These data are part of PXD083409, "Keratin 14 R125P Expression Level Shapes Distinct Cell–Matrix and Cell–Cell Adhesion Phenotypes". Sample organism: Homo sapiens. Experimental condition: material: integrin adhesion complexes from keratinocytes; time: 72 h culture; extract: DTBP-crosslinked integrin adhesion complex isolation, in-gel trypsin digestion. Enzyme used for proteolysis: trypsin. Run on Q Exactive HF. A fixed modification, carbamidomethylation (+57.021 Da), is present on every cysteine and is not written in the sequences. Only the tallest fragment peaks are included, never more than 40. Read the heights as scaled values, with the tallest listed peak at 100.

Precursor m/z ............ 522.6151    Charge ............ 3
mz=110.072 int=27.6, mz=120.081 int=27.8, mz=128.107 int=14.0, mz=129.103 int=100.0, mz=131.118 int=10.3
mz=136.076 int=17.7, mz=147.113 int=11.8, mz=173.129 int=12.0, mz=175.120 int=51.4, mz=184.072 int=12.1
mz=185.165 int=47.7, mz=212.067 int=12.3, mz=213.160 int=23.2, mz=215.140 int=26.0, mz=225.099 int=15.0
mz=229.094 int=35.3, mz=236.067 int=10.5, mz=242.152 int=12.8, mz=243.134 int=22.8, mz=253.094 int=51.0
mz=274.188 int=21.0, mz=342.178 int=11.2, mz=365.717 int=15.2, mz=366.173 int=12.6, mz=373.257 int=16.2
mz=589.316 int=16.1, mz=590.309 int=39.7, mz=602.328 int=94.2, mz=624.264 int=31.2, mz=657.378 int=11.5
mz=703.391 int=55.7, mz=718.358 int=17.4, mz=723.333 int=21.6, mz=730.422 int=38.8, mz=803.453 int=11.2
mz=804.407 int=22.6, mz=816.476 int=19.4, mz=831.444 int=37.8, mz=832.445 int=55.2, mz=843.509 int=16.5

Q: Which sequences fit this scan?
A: DHLEEVLKGGDVVR
ID confidence: 0.99

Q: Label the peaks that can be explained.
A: H immonium = 110.072; y1 = 175.120; a2 = 225.099; b2 = 253.094; y2 = 274.188; y7²⁺ = 365.717; y3 = 373.257; y6 = 602.328; b5 = 624.264; y12²⁺ = 657.378; b6 = 723.333; y7 = 730.422; y8 = 843.509

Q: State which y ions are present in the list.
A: y1, y2, y3, y6, y7, y8 and y12.

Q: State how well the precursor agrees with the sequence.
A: A theoretical m/z of 522.6142 puts the error at +1.6 ppm.

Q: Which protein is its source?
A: Inositol 1,4,5-trisphosphate-gated calcium channel ITPR3 (ITPR3, Q14573), residues 229 to 242.